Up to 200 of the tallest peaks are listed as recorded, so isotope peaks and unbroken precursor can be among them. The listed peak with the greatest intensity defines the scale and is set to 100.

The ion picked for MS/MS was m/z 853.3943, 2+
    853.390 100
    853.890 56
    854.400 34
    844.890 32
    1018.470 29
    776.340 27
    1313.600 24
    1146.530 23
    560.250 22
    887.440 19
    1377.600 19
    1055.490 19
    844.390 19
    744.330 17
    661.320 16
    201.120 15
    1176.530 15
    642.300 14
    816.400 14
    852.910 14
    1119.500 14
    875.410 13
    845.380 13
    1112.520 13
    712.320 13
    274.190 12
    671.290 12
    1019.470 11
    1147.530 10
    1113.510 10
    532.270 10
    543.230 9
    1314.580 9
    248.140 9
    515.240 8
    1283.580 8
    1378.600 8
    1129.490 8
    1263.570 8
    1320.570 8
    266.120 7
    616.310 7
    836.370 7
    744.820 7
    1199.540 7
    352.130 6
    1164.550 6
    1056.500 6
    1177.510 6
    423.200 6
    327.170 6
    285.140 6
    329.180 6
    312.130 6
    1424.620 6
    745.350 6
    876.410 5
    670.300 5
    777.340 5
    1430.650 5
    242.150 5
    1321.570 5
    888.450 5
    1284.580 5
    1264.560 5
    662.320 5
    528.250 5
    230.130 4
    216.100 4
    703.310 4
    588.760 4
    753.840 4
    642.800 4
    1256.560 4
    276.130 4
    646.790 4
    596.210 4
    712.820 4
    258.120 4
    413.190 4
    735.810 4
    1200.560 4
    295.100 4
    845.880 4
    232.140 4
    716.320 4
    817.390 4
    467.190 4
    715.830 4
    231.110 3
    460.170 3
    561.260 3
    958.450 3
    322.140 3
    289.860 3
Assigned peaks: 232.14 is y2 +GR, 616.31 is y6, 745.35 is y7 +E, 816.40 is y8 +A, 887.44 is y9 +A, 1018.47 is y10 +M, 1146.53 is y11 +Q, 1283.58 is y12 +H, 642.30 is y12^2, 1430.65 is y13 +F, 715.83 is y13^2, 276.13 is b2 +QF, 423.20 is b3 +F, 560.25 is b4 +H, 1129.49 is y11-NH3, 258.12 is b2-H2O, 543.23 is b4-NH3, 670.30 is b5-H2O, 671.29 is b5-NH3, 248.14 is a2, 844.39 is prec-H2O^2, 844.89 is prec-NH3^2, 853.39 is prec^2, 413.19 is int FHQ, 642.80 is y12^2 isotope, 853.89 is prec^2 isotope, 888.45 is y9 isotope, 1019.47 is y10 isotope, 1147.53 is y11 isotope, 1284.58 is y12 isotope
Interpretation: QFFHQMAAEQGQAGR
Match confidence: 99%
Theoretical neutral mass: 1704.7791 Da | Neutral mass: 1704.774 Da | Residues whose order the peaks leave open: Q1-F2, Q10-A13, G14-R15

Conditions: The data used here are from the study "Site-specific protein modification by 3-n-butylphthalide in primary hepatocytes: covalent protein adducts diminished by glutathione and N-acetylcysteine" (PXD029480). Taxon: Rattus norvegicus. The study compares the hepatotoxicity of 3-n-butylphthalide and its major metabolites in primary human and rat hepatocytes, and maps covalent protein adducts formed by the reactive metabolite 3-OH-NBP. It also tests whether glutathione or N-acetylcysteine reduces these adducts. The single deposited run appears to be a control sample from rat hepatocytes. Proteolytic enzyme: trypsin. What were the spectra measured on? Q Exactive HF-X.